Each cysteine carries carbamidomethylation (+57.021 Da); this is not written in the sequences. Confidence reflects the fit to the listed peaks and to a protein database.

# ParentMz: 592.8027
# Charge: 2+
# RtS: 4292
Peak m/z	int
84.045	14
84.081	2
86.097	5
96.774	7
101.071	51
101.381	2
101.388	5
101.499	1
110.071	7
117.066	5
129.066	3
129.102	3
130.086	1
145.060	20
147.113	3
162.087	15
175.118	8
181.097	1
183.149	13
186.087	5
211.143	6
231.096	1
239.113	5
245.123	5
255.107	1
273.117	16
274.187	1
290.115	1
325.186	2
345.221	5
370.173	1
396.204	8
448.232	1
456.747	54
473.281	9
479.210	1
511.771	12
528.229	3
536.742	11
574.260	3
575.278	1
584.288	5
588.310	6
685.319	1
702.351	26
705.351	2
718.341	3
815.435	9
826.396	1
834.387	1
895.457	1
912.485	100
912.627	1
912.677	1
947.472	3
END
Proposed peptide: SGQPINDQAVR (99%)
Precursor mass error: -3.1 ppm | Explained intensity: 80% | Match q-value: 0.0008 | Residues whose order the peaks leave open: S1-G2
Interpreted peaks:
| m/z | ion |
|---|---|
| 84.045 | immonium Q-17 |
| 86.097 | immonium L/I |
| 101.071 | immonium Q |
| 117.066 | a2 |
| 145.060 | b2 |
| 175.118 | y1 |
| 183.149 | PI-28 internal |
| 186.087 | GQ internal |
| 211.143 | PI internal |
| 245.123 | a3 |
| 255.107 | b3-18 |
| 273.117 | b3 |
| 274.187 | y2 |
| 325.186 | PIN internal |
| 345.221 | y3 |
| 370.173 | b4 |
| 448.232 | y8-17^2 |
| 456.747 | y8^2 |
| 473.281 | y4 |
| 511.771 | y9-18^2 |
| 584.288 | precursor-17^2 |
| 588.310 | y5 |
| 685.319 | y6-17 |
| 702.351 | y6 |
| 815.435 | y7 |
| 895.457 | y8-17 |
| 912.485 | y8 |

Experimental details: Experimental condition: organism: Synechococcus; treatment: cyanophage infection. enzyme=trypsin. Measured on Q Exactive (HCD).